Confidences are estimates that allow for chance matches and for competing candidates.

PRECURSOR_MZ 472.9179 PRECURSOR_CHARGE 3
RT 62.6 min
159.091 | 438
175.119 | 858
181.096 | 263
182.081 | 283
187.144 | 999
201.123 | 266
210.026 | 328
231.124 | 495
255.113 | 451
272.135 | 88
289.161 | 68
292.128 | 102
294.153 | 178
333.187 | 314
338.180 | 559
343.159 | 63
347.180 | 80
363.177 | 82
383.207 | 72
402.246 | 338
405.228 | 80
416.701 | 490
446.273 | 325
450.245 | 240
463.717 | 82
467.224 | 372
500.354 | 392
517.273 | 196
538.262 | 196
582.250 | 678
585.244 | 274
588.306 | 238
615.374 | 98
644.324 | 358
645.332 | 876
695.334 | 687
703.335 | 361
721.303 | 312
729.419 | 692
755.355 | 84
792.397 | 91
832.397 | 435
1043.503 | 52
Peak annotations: y1 +R (175.12); y2 +N (289.16); y3 +I (402.25); y4 +D (517.27); y5 +A (588.31); y6 +G (645.33); y7 +F (792.40); y2-NH3 (272.14); internal DIN (343.16); internal PVW (383.21); imm. W (159.09)
Peptide: NKPVWFGADINR
Match probability: 0.99
Theoretical neutral mass: 1415.7310 Da
Precursor mass error: +0.6 ppm
Explained intensity: 24%
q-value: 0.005
Source protein: Collagen alpha-2(V) chain (LOC106586824, A0A1S3PQP1)
Organism: Salmo salar
Measured neutral mass: 1415.732 Da
Residues the ladder does not order: N1-W5
Further peaks fit a co-eluting peptide: EVLNKHIDEYR, charge 3, m/z 472.58; its peaks: y2 (338.18); y3 (467.22); y4 (582.25); y5 (695.33); y6 (832.40)

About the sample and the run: The sample was sourced from Salmo salar. Conditions of this sample: material: blood plasma. Proteins were subjected to digestion with trypsin. The peptides were measured on Q Exactive.